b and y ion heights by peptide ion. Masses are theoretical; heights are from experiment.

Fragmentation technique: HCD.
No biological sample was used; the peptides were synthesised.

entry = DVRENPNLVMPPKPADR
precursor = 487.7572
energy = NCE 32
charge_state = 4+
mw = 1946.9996
mass/charge    RA             Annotation
============================================
175.119        110            y1
181.095        17             y3++
215.103        26             b2
229.622        41             y4++
260.817        15             y7+++
293.669        12             y5++
304.497        5              y8+++
307.648        20             b5++
342.195        96             y6++
356.175        31             b6++
361.183        14             y3
371.204        19             b3
390.722        999            y7++
413.196        39             b7++
445.580        86             y12+++
456.242        272            y8++
458.236        256            y4
469.738        43             b8++
500.246        46             b4
505.776        67             y9++
562.318        100            y10++
578.642        6              y15+++
614.289        425            b5
619.340        42             y11++
667.866        7              y12++
683.383        192            y6
711.342        5              b6
780.436        162            y7
789.409        4              y14++
825.385        69             b7
911.477        32             y8
938.469        17             b8
1010.545       7              y9
1037.537       4              b9
//

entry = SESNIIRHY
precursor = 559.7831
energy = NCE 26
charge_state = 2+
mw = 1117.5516
mass/charge    RA             Annotation
============================================
182.081        229            y1
217.082        621            b2
304.114        121            b3
319.140        207            y2
418.157        176            b4
451.746        999            y7++
469.246        418            b8++
475.241        496            y3
516.267        95             y8++
531.241        278            b5
588.325        818            y4
701.409        287            y5
800.426        330            b7
815.452        334            y6
902.484        939            y7
937.485        206            b8
//

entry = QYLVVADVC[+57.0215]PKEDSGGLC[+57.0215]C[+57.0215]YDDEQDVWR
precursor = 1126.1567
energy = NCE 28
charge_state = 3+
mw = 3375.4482
mass/charge    RA             Annotation
============================================
175.119        296            y1
292.129        785            b2
361.198        311            y2
405.213        999            b3
460.267        420            y3
504.282        332            b4
575.294        147            y4
603.350        89             b5
674.387        53             b6
703.352        181            y5
789.414        65             b7
832.395        361            y6
947.422        437            y7
996.464        73             b18++
1048.513       77             b9
1062.449       317            y8
1076.479       52             b19++
1116.452       105            y18++
1164.978       616            y19++
1225.512       217            y9
1244.994       393            y20++
1294.528       376            y21++
1352.041       220            y22++
1385.543       290            y10
1387.560       590            y23++
1437.094       438            y24++
1486.628       369            y25++
1543.170       235            y26++
1545.573       225            y11
1624.702       67             y27++
1772.700       67             y14
1859.732       83             y15
//

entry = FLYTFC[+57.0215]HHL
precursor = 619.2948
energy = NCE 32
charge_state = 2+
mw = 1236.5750
mass/charge    RA             Annotation
============================================
132.102        209            y1
261.160        562            b2
269.161        481            y2
406.220        308            y3
489.219        242            y7++
566.250        193            y4
713.319        516            y5
814.366        635            y6
977.430        999            y7
//

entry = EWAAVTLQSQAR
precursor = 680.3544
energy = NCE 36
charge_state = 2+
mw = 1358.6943
mass/charge    RA             Annotation
============================================
175.119        136            y1
246.156        49             y2
316.129        162            b2
374.215        40             y3
387.166        178            b3
458.203        51             b4
461.247        180            y4
589.305        253            y5
702.389        302            y6
803.437        999            y7
902.505        526            y8
973.543        456            y9
1044.580       562            y10
//

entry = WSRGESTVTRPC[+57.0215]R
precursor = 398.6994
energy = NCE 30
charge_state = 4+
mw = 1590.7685
mass/charge    RA             Annotation
============================================
175.119        70             y1
345.179        57             y5++
394.713        84             y6++
432.202        55             y3
440.226        33             y11+++
445.237        77             y7++
469.237        999            y12+++
473.226        9              b12+++
488.753        80             y8++
553.275        20             y9++
581.785        75             y10++
629.320        9              b11++
689.351        8              y5
//

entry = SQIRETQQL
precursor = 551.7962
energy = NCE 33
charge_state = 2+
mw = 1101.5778
mass/charge    RA             Annotation
============================================
132.102        192            y1
216.098        619            b2
260.160        125            y2
329.182        40             b3
358.190        59             b6++
422.220        114            b7++
485.283        101            b4
486.249        75             b8++
614.326        133            b5
715.373        383            b6
774.410        135            y6
843.432        999            b7
887.495        268            y7
971.490        234            b8
//

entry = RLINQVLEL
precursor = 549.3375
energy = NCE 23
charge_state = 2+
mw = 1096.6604
mass/charge    RA             Annotation
============================================
132.102        189            y1
261.145        275            y2
270.192        13             b2
313.193        165            b5++
362.727        516            b6++
374.229        152            y3
383.277        55             b3
419.269        372            b7++
473.297        16             y4
483.790        242            b8++
497.319        32             b4
625.378        328            b5
724.446        908            b6
837.531        999            b7
966.573        370            b8
//

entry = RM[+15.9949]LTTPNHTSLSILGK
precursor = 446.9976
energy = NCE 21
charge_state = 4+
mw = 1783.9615
mass/charge    RA             Annotation
============================================
147.113        109            y1
159.113        27             y3++
204.134        90             y2
259.171        16             y5++
259.641        129            b4++
304.144        64             b2
317.218        128            y3
389.556        133            y11+++
417.228        134            b3
423.238        23             y12+++
430.302        79             y4
517.334        73             y5
518.276        123            b4
535.304        33             y10++
578.282        162            b10++
583.830        999            y11++
619.323        75             b5
634.354        343            y12++
678.340        35             b12++
684.878        34             y13++
717.451        35             y7
818.498        25             y8
955.557        20             y9
//

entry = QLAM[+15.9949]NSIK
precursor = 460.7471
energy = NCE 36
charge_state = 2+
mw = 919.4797
mass/charge    RA             Annotation
============================================
147.113        999            y1
242.150        84             b2
260.197        274            y2
304.657        14             y5++
313.187        26             b3
340.176        23             y6++
347.229        316            y3
461.272        555            y4
608.307        423            y5
679.344        634            y6
792.428        82             y7
//

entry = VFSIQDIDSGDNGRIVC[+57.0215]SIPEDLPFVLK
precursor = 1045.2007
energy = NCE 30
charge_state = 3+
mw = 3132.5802
mass/charge    RA             Annotation
============================================
147.113        339            y1
247.144        735            b2
260.197        306            y2
334.176        776            b3
359.265        224            y3
529.300        157            y9++
603.386        863            y5
690.346        145            b6
716.471        534            y6
831.497        126            y7
979.032        202            y17++
1036.546       159            y18++
1057.593       999            y9
1108.573       227            y20++
1166.086       267            y21++
1222.628       125            y22++
1280.142       115            y23++
1400.713       116            y25++
//

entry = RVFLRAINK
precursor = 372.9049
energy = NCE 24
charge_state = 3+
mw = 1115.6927
mass/charge    RA             Annotation
============================================
147.113        181            y1
256.177        32             b2
261.156        42             y2
336.719        85             b5++
372.237        215            b6++
403.245        78             b3
428.779        433            b7++
485.801        999            b8++
//

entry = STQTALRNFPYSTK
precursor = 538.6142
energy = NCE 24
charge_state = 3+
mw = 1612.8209
mass/charge    RA             Annotation
============================================
147.113        16             y1
189.087        188            b2
248.160        12             y2
298.158        22             y5++
317.146        13             b3
335.193        14             y3
379.711        7              b7++
418.193        21             b4
436.733        9              b8++
489.230        7              b5
498.256        22             y4
506.764        37             y8++
510.267        33             b9++
563.306        86             y9++
595.309        132            y5
598.825        147            y10++
649.349        583            y11++
713.378        999            y12++
742.377        15             y6
763.902        48             y13++
856.420        16             y7
872.458        13             b8
1019.527       4              b9
//

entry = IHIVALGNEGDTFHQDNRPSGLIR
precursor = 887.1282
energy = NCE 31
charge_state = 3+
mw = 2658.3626
mass/charge    RA             Annotation
============================================
175.119        141            y1
251.150        999            b2
364.234        588            b3
456.772        78             y8++
463.303        141            b4
534.340        233            b5
642.393        38             y6
646.845        28             y11++
647.424        94             b6
720.379        35             y12++
770.903        333            y13++
856.927        120            y15++
912.537        141            y8
921.448        50             y16++
978.470        126            y17++
1006.980       497            y18++
1063.522       355            y19++
1099.041       498            y20++
1148.575       638            y21++
1205.117       651            y22++
//